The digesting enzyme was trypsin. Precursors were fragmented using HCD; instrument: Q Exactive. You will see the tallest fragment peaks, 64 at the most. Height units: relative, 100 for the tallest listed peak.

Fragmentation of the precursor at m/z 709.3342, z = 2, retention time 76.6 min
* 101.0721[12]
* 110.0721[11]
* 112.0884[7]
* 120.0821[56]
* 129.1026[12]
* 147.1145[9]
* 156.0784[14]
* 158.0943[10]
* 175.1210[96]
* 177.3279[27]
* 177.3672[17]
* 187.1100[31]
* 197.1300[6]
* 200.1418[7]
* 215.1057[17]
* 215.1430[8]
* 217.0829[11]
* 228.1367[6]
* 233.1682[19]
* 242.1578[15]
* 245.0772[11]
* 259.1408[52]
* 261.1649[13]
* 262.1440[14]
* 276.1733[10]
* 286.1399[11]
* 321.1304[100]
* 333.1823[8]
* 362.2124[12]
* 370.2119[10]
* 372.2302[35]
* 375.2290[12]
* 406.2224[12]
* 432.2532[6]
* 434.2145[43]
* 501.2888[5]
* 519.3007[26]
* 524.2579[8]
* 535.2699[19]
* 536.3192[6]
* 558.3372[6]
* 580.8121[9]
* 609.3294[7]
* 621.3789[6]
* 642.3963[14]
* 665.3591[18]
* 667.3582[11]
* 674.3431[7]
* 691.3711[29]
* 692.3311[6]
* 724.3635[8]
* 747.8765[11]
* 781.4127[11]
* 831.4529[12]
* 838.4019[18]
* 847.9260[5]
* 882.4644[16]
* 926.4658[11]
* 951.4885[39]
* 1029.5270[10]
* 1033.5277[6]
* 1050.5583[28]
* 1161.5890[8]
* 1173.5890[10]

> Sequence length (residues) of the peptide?
Residue count: 12.

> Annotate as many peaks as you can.
175.1210 y1, 621.3789 y5, 781.4127 y6, 882.4644 y7, 1029.5270 y8, 1173.5890 y10, 245.0772 b2, 158.0943 y1-NH3, 217.0829 a2, 112.0884 imm. R-NH3, 120.0821 imm. F

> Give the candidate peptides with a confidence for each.
- DEGSFTC[+57.0215]FVSIR	near certain, 99%